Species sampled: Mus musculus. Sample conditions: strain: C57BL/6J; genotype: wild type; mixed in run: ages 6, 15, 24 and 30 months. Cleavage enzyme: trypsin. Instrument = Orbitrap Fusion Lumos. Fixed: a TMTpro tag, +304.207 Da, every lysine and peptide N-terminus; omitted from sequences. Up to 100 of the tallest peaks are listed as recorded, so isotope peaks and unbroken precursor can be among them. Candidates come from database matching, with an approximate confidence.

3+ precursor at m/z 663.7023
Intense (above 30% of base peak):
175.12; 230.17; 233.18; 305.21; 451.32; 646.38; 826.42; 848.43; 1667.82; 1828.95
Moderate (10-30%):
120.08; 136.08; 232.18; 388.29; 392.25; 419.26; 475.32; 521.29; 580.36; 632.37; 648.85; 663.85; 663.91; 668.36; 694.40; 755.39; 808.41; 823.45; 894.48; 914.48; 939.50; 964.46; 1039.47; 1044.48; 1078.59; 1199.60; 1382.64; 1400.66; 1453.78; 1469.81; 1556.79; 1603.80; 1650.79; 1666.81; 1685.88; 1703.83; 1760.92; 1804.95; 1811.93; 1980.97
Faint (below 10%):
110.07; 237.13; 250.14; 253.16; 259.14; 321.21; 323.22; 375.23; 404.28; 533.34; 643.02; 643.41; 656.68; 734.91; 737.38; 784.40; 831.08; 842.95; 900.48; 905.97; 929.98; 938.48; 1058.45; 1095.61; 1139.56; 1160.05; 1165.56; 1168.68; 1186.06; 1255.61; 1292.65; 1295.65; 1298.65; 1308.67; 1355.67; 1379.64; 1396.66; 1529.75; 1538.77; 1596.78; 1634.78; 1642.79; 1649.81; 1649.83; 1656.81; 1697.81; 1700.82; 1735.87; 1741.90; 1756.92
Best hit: SEFSALRAENEK [0.99]
Monoisotopic mass: 1988.0824 Da
Mass error: +1.3 ppm
Explained intensity: 24%
Precursor neutral mass: 1988.085 Da
Labelled peaks:
  451.32 y1
  580.36 y2
  694.40 y3
  823.45 y4
  894.48 y5
  734.91 y10++
  392.25 b1
  521.29 b2
  668.36 b3
  755.39 b4
  826.42 b5
  939.50 b6
  1095.61 b7
  1538.77 b11
  737.38 b4-H2O
  808.41 b5-H2O
  1078.59 b7-NH3
  120.08 F immonium
  305.21 whole tag